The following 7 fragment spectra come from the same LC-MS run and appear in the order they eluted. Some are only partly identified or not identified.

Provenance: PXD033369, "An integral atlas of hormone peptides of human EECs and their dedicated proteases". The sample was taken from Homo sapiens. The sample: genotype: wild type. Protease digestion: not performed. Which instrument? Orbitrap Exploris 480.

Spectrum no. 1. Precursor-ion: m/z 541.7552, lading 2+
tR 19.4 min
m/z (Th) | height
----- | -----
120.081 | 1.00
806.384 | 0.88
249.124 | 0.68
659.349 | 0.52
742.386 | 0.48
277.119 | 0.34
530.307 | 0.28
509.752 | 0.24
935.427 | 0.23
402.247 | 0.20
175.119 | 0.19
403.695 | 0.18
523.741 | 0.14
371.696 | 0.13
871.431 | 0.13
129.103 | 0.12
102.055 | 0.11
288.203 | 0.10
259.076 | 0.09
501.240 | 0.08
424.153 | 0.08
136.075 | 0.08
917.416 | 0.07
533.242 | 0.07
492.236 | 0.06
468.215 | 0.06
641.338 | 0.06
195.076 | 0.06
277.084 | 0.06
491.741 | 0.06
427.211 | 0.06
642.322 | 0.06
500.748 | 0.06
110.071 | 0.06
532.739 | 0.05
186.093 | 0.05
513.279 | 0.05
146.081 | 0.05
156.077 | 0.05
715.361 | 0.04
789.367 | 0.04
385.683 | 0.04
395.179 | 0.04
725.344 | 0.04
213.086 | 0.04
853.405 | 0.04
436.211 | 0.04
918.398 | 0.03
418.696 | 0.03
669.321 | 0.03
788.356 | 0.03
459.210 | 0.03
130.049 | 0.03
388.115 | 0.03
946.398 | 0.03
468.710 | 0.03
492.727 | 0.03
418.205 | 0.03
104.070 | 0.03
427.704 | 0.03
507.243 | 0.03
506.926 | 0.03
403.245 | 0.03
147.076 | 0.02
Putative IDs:
* FEM[Oxidation]EQNLR [0.99]
Precursor error: +8.9 ppm; Backbone bonds with an ion: 7 of 7; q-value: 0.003; Taxon: Homo sapiens
Explained peaks:
175.12 → y1
288.20 → y2
402.25 → y3
530.31 → y4
659.35 → y5
806.38 → y6
403.70 → y6²⁺
935.43 → y7
468.22 → y7²⁺
277.12 → b2
424.15 → b3
513.28 → y4-NH3
641.34 → y5-H2O
642.32 → y5-NH3
742.39 → y6-CH4SO
371.70 → y6-CH4SO²⁺
395.18 → y6-NH3²⁺
871.43 → y7-CH4SO
917.42 → y7-H2O
918.40 → y7-NH3
459.21 → y7-H2O²⁺
249.12 → a2
509.75 → precursor-CH4SO²⁺
533.24 → precursor-NH3²⁺
259.08 → internal EM[Oxidation]-H2O
277.08 → internal EM[Oxidation]
102.06 → Imm-E
120.08 → Imm-F

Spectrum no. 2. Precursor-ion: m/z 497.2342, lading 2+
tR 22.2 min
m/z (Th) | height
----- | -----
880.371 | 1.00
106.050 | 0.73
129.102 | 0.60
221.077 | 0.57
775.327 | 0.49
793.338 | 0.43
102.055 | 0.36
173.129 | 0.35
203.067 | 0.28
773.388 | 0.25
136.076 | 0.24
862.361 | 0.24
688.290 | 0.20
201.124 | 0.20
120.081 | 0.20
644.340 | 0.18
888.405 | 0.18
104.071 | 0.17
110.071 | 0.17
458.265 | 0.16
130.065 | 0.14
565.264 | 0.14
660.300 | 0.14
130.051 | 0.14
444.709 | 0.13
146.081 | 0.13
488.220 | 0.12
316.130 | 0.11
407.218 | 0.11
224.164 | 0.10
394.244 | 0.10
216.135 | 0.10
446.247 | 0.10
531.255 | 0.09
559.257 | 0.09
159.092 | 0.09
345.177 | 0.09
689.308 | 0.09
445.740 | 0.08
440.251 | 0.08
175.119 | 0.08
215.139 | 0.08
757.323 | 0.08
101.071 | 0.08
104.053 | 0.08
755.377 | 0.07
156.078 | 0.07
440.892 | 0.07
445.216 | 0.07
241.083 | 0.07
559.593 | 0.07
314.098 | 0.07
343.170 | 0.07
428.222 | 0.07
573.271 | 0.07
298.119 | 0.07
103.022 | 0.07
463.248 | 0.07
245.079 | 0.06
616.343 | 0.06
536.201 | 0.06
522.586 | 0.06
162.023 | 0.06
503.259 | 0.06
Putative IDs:
* LSKEWEDS [0.95]
Precursor error: +8.8 ppm; Backbone bonds with an ion: 6 of 7; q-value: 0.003; Taxon: Homo sapiens
Explained peaks:
106.05 → y1
221.08 → y2
536.20 → y4
793.34 → y6
880.37 → y7
201.12 → b2
458.27 → b4
644.34 → b5
773.39 → b6
888.41 → b7
444.71 → b7²⁺
203.07 → y2-H2O
775.33 → y6-H2O
862.36 → y7-H2O
440.25 → b4-H2O
755.38 → b6-H2O
173.13 → a2
616.34 → a5
488.22 → precursor-H2O²⁺
216.14 → internal SK
245.08 → internal ED
298.12 → internal EW-H2O
316.13 → internal EW
345.18 → internal SKE
531.26 → internal SKEW
573.27 → internal KEWE
102.06 → Imm-E
159.09 → Imm-W

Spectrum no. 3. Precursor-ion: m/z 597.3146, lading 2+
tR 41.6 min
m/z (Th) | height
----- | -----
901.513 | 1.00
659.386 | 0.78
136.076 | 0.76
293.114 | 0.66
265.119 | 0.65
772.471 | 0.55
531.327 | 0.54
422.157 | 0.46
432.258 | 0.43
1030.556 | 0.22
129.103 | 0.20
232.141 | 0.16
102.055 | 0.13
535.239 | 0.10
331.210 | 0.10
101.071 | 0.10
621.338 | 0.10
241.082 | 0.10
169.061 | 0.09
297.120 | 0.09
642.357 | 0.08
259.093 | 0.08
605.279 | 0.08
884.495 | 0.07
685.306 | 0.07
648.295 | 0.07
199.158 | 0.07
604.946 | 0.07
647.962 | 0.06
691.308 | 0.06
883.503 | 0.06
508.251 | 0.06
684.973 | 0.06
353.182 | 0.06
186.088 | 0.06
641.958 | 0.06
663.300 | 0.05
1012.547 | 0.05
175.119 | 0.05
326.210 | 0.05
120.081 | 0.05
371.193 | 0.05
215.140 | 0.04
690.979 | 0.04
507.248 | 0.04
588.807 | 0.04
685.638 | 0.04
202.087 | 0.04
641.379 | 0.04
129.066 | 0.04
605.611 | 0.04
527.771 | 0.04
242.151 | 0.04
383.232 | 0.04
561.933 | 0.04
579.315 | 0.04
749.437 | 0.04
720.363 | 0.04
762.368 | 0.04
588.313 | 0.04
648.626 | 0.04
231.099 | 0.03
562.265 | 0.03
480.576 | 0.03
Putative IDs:
* YEELQVTVGR [0.99]
Precursor error: +4.9 ppm; Backbone bonds with an ion: 9 of 9; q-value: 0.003; Taxon: Homo sapiens
Explained peaks:
175.12 → y1
232.14 → y2
331.21 → y3
432.26 → y4
531.33 → y5
659.39 → y6
772.47 → y7
901.51 → y8
1030.56 → y9
293.11 → b2
422.16 → b3
535.24 → b4
663.30 → b5
762.37 → b6
641.38 → y6-H2O
642.36 → y6-NH3
883.50 → y8-H2O
1012.55 → y9-H2O
265.12 → a2
507.25 → a4
588.31 → precursor-H2O²⁺
231.10 → internal EE-CO
241.08 → internal EE-H2O
242.15 → internal LQ
259.09 → internal EE
353.18 → internal ELQ-H2O
371.19 → internal ELQ
101.07 → Imm-Q
102.06 → Imm-E
136.08 → Imm-Y

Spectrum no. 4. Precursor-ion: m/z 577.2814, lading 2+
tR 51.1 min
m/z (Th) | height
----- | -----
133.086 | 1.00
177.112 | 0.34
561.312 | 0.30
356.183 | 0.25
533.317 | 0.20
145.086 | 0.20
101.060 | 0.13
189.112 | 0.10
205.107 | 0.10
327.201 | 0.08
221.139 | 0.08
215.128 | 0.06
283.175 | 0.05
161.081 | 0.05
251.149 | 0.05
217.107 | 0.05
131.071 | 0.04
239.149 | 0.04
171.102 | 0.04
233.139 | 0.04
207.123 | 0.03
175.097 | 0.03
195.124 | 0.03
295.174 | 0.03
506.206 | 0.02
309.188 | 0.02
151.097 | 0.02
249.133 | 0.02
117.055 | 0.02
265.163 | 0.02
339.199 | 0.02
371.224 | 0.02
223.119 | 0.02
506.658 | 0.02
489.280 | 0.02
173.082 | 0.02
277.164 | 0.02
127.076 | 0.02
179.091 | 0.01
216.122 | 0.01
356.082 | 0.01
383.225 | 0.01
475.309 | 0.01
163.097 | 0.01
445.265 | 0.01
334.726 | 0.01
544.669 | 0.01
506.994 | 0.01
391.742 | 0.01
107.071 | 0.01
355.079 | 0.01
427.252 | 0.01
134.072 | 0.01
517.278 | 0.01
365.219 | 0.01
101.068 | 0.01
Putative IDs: no reliable match

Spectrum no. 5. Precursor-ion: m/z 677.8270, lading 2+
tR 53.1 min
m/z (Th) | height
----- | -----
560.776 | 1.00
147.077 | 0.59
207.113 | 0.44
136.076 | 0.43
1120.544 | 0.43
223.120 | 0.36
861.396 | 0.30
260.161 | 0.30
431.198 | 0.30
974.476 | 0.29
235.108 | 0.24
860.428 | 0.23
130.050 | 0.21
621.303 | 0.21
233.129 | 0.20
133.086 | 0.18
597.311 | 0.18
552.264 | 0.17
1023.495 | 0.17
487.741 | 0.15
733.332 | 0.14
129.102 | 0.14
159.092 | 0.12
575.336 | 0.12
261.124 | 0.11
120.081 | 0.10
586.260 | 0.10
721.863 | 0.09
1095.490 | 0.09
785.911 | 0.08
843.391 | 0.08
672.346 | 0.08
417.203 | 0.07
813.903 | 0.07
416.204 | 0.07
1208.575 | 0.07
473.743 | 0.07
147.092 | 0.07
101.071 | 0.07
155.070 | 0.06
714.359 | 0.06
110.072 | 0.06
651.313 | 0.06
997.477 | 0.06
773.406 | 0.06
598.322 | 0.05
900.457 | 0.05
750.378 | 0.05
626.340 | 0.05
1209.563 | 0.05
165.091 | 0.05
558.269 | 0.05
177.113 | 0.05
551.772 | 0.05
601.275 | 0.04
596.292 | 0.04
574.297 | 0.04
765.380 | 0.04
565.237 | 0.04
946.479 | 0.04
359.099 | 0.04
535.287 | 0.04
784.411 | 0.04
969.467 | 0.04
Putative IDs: no peptide assigned

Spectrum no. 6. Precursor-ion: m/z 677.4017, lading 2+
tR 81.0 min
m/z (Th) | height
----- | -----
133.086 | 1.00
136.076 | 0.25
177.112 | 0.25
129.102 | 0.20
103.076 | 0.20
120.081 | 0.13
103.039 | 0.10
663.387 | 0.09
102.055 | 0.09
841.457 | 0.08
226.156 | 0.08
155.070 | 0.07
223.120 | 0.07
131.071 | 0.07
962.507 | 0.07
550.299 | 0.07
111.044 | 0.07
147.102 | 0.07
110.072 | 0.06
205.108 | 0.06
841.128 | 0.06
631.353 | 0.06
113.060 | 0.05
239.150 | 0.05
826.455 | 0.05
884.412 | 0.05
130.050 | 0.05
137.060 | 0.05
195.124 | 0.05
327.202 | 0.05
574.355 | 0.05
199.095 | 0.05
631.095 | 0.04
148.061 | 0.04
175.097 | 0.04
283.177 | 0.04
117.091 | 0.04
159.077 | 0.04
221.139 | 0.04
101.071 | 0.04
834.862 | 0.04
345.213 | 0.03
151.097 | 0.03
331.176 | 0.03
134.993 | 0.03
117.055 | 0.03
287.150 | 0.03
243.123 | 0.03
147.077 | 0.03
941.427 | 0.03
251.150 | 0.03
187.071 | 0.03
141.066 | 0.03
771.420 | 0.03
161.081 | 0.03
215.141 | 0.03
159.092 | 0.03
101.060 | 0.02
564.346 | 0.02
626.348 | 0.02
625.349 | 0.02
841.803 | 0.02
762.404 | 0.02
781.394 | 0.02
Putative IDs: no confident match

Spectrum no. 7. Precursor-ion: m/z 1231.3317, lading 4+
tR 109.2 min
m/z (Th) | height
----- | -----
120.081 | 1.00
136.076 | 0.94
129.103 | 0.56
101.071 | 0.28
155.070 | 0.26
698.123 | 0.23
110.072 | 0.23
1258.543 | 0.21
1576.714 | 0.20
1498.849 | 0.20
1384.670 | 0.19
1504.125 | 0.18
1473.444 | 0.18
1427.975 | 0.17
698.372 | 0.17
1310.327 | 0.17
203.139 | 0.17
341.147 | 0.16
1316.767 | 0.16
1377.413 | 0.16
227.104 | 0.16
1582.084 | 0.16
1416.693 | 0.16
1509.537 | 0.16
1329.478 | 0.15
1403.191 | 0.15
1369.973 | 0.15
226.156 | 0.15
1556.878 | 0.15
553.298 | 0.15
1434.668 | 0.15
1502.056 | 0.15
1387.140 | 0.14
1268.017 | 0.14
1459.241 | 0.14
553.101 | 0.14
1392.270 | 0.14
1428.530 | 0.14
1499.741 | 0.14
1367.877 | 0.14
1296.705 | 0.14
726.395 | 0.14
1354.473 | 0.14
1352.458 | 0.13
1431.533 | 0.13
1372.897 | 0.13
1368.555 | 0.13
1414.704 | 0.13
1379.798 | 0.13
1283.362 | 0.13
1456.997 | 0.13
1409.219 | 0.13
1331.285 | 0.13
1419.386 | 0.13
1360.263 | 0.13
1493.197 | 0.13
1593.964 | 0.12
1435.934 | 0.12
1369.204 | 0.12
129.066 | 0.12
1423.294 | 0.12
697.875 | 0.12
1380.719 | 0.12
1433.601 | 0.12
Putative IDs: none found